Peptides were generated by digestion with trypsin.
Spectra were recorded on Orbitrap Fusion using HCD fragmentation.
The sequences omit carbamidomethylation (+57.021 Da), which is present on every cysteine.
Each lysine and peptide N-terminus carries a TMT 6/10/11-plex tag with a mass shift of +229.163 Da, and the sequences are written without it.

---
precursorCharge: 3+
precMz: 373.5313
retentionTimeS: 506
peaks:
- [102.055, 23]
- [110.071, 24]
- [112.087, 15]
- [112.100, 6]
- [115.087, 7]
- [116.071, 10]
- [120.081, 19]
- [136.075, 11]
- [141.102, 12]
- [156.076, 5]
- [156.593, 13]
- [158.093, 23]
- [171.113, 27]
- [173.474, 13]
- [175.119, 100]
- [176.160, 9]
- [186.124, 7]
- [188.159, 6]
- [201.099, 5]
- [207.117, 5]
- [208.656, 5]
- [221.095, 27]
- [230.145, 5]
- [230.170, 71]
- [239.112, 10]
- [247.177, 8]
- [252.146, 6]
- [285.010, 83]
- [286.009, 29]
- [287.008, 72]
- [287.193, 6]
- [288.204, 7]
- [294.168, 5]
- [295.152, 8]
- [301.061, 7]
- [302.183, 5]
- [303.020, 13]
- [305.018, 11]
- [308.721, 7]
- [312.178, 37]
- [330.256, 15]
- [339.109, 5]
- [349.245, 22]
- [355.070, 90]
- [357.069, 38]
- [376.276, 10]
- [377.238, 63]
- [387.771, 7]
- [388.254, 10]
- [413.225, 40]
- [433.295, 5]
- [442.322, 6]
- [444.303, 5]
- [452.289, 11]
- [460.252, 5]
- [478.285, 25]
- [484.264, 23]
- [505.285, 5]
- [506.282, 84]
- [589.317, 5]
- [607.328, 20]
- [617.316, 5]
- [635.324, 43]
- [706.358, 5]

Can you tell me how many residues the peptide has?
It contains 7 residues.

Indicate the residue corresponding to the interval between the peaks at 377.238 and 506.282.
Spacing 129.044 -> glutamate (E), residue mass 129.043.

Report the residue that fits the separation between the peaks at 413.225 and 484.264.
gap=71.039; residue=alanine (A); residue mass=71.037

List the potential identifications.
FEEATHR
Certainty: confident
Next best: none

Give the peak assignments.
imm. E = 102.055, imm. H = 110.071, imm. R-NH3 = 112.087, imm. F = 120.081, y2²⁺ = 156.593, y1-NH3 = 158.093, y1 = 175.119, y3²⁺ = 207.117, cleaved tag = 230.170, internal TH = 239.112, y2-H2O = 294.168, y2-NH3 = 295.152, y2 = 312.178, a1 = 349.245, b1 = 377.238, y3 = 413.225, a2 = 478.285, y4 = 484.264, b2 = 506.282, a3 = 607.328, b3-H2O = 617.316, b3 = 635.324, b4 = 706.358

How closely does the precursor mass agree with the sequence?
Calculated m/z: 373.5312; error: +0.1 ppm.